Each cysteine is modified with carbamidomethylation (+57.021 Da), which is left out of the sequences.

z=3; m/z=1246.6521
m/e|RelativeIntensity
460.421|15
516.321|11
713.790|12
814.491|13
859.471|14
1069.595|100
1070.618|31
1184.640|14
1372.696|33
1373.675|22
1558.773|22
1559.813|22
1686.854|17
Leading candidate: AQLAAEKFADGIETIPIVLAENAGMDPLDTQVQLR (weak)
Fragment ions:
- b8, 859.47
- y9, 1069.60
- y10, 1184.64
- y12, 1372.70

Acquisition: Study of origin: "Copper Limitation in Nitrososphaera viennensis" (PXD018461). The biological material was derived from Nitrososphaera viennensis EN76. Experimental condition: strain: EN76; material: cells; treatment: copper limitation (TETA chelator); time: 13 days; extract: TRIzol protein extract. Proteins were subjected to digestion with trypsin. The data come from Q Exactive Plus. Processing: isotope clusters collapsed and converted to charge 1; other peaks left as measured.